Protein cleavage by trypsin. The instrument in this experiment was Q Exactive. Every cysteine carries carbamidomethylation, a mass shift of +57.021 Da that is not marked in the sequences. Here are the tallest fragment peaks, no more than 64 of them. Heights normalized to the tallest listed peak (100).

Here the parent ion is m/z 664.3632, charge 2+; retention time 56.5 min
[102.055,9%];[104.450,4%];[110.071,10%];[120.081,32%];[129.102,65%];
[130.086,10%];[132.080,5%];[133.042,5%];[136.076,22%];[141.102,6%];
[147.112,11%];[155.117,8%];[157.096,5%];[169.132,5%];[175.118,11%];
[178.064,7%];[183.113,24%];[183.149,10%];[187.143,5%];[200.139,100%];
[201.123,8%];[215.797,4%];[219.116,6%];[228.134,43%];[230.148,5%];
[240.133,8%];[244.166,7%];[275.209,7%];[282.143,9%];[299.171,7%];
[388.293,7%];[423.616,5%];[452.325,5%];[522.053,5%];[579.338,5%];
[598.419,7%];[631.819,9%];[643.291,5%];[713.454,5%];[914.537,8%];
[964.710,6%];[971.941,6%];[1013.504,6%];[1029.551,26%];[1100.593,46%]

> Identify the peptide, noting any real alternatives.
{"NLADSDNPILKK": 0.99}

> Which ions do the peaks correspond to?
{"147.112": "y1", "275.209": "y2", "388.293": "y3", "598.419": "y5", "914.537": "y8", "1029.551": "y9", "1100.593": "y10", "228.134": "b2", "299.171": "b3", "129.102": "y1-H2O", "130.086": "y1-NH3", "282.143": "b3-NH3", "200.139": "a2", "452.325": "int PILK"}

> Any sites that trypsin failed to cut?
The number of missed sites is 1: after K11.

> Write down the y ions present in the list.
y1, y2, y3, y5, y8, y9 and y10.

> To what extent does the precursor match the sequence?
The mass error is -1.9 ppm, as the calculated m/z is 664.3644.

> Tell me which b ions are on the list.
b2 and b3.